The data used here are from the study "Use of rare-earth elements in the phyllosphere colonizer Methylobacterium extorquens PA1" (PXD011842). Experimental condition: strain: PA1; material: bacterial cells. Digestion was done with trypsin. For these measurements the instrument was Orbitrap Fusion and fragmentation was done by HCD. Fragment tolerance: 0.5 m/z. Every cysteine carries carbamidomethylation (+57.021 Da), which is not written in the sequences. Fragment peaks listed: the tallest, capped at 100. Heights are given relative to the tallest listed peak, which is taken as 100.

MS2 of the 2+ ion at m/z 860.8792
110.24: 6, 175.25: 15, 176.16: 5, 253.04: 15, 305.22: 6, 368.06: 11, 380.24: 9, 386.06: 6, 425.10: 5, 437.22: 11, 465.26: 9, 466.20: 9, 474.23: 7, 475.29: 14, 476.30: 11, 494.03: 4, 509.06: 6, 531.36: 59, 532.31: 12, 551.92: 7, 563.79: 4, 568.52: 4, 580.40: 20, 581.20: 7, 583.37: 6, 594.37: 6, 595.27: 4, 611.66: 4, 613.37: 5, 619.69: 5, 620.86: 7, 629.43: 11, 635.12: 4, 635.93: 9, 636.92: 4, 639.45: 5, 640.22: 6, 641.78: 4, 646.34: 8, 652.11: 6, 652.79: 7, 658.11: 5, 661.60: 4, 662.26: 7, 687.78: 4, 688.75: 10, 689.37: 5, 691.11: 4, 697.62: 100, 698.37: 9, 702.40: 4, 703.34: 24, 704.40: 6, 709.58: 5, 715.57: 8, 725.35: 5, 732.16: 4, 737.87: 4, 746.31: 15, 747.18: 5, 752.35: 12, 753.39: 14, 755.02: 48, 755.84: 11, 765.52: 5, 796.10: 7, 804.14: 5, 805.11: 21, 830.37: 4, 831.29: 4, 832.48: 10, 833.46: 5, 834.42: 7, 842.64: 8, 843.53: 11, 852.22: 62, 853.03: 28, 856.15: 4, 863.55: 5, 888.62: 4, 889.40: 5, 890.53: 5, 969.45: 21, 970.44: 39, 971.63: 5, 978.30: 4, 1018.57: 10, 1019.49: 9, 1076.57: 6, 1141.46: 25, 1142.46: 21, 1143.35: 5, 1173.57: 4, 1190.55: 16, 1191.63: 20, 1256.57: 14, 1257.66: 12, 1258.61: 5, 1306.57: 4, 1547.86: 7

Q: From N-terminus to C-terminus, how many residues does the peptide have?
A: It has 16 residues.

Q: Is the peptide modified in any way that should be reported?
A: No, none.

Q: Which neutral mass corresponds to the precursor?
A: 1719.744 Da, found by subtracting 1.00728 from the m/z and multiplying the difference by 2.

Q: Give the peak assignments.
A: 175.25 (y1), 474.23 (y4), 531.36 (y5), 646.34 (y6), 703.34 (y7), 832.48 (y8), 969.45 (y9), 1141.46 (y11), 1256.57 (y12), 697.62 (y13(2+)), 755.02 (y14(2+)), 465.26 (b4), 580.40 (b5), 752.35 (b7), 889.40 (b8), 1018.57 (b9), 1190.55 (b11), 437.22 (a4), 852.22 (p-18(2+)), 110.24 (imm H), 532.31 (y5 isotope), 581.20 (b5 isotope), 704.40 (y7 isotope), 833.46 (y8 isotope), 1142.46 (y11 isotope), 1257.66 (y12 isotope)

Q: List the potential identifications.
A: IVDHDGDHEGDGGIER, 99%

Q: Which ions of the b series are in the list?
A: b4, b5, b7, b8, b9 and b11.